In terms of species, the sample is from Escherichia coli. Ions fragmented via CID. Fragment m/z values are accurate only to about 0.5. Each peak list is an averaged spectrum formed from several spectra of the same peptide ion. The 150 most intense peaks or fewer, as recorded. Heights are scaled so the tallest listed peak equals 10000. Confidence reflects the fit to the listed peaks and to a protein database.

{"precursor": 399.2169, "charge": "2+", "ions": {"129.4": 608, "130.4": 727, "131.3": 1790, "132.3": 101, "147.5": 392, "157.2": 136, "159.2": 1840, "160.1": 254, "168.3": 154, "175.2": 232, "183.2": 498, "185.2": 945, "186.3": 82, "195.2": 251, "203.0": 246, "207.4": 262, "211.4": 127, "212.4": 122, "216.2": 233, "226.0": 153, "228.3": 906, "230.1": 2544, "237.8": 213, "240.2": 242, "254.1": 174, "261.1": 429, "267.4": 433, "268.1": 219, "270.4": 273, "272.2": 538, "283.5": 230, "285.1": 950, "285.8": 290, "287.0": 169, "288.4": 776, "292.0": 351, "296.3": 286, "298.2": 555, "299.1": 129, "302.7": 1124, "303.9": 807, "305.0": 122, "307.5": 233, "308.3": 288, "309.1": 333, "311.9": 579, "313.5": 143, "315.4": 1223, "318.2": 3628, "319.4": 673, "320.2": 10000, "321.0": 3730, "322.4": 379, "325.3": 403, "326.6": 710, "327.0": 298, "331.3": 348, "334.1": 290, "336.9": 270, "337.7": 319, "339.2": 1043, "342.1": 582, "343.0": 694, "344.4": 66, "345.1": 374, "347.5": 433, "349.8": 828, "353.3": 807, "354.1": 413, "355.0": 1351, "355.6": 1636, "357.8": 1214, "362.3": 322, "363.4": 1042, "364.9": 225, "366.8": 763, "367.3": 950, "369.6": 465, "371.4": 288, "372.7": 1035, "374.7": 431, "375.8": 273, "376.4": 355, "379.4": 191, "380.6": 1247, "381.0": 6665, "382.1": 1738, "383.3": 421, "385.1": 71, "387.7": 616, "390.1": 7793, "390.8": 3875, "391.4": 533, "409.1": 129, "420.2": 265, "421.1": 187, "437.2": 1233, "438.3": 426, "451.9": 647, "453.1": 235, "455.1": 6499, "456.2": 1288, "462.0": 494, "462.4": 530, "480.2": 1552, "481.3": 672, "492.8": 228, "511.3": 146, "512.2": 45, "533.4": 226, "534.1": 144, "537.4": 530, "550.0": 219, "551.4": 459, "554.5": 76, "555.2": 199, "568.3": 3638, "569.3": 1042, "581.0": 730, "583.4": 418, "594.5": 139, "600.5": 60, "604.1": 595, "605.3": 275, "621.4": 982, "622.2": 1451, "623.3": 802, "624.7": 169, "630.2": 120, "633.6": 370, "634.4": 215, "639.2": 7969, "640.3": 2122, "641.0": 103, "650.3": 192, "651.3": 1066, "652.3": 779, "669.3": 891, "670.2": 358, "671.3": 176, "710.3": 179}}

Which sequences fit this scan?
1. SAAIHGNK (prob. 0.99)

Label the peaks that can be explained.
261.1 is y2, 318.2 is y3, 455.1 is y4, 228.3 is y4++, 568.3 is y5, 639.2 is y6, 320.2 is y6++, 159.2 is b2, 230.1 is b3, 480.2 is b5, 651.3 is b7, 390.1 is prec-H2O++, 456.2 is y4 isotope, 481.3 is b5 isotope, 569.3 is y5 isotope, 640.3 is y6 isotope

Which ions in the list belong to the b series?
b2, b3, b5 and b7.

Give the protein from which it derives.
ATP-dependent RNA helicase RhlE (rhlE, P25888), residues 272 to 279.